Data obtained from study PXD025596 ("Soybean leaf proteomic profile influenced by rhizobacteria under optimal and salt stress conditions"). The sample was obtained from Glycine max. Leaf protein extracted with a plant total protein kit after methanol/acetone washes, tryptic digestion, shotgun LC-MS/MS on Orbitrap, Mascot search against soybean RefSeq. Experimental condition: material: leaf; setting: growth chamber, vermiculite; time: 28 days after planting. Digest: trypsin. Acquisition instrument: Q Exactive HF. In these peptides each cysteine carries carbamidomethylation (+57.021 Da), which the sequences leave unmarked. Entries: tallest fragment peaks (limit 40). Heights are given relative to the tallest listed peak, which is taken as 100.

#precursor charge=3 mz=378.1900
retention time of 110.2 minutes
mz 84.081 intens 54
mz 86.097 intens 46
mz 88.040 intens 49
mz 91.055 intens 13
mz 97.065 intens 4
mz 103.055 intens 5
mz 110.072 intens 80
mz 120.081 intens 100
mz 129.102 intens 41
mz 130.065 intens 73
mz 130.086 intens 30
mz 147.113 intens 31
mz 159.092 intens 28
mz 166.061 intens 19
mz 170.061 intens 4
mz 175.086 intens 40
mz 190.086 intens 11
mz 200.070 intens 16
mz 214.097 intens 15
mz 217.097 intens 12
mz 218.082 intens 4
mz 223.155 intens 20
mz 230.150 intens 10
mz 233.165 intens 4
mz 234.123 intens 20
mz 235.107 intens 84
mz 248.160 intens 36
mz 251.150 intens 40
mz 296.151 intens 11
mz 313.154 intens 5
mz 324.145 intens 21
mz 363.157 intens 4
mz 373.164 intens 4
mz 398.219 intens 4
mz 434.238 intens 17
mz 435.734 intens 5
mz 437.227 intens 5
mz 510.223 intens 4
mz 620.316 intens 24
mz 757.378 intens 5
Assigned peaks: 84.08 [imm K-NH3]; 86.10 [imm L/I]; 88.04 [a1+]; 110.07 [imm H]; 120.08 [imm F]; 129.10 [y1-H2O+]; 130.09 [y1-NH3+]; 147.11 [y1+]; 159.09 [imm W]; 223.16 [internal LH-CO]; 230.15 [y2-H2O+]; 235.11 [a2+]; 248.16 [y2+]; 251.15 [internal LH]; 296.15 [internal HW-CO]; 324.15 [internal HW]; 373.16 [internal WW]; 398.22 [internal FLH]; 434.24 [y3+]; 435.73 [y6++]; 437.23 [internal LHW]; 510.22 [internal HWW]; 620.32 [y4+]; 757.38 [y5+]
Proposed peptide: DFLHWWTK
Chance of being right: 0.99
Modified residues: none | Monoisotopic mass: 1131.5502 Da | Precursor mass error: -1.8 ppm | Share of listed intensity explained: 75% | Cleavages seen: 6 of 7 | Precursor neutral mass: 1131.548 Da